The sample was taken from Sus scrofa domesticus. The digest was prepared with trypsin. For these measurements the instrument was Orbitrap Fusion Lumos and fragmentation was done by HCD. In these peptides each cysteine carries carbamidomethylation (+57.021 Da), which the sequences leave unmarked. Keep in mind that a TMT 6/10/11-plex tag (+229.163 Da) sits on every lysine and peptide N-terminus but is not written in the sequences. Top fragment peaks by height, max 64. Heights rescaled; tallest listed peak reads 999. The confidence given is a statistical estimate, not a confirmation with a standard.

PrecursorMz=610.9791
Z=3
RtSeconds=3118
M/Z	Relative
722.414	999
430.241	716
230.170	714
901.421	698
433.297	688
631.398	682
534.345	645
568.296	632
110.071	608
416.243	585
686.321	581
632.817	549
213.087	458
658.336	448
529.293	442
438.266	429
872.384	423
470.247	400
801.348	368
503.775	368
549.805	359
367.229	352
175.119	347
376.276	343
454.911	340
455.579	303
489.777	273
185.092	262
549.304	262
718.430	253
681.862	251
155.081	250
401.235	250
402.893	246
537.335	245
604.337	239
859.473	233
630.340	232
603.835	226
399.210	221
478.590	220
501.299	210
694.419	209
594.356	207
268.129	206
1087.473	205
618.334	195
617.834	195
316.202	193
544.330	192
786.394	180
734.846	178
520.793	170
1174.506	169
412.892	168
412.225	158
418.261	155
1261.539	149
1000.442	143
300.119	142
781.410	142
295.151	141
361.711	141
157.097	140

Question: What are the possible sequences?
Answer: GNQEQDPDSPTGK
Estimated probability: 99%

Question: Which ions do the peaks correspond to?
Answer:
mz,ion
230.170,intact tag
300.119,internal PDS
316.202,y4++
376.276,y1+
401.235,b2+
433.297,y2+
501.299,a3+
529.293,b3+
534.345,y3+
630.340,a4+
631.398,y4+
658.336,b4+
718.430,y5+
786.394,b5+
901.421,b6+
Apparently also in the isolation window: HAVGQHFEEM[+15.9949]GAPGPSSSQADSEASHR (5+, m/z 611.08): y1+ 175.119, y3+ 399.210, b2+ 438.266, y4+ 470.247, b3+ 537.335, b4+ 594.356, y6+ 686.321, b5+ 722.414, y7+ 801.348, b6+ 859.473, y8+ 872.384, y9+ 1000.442, y10+ 1087.473, y11+ 1174.506, y12+ 1261.539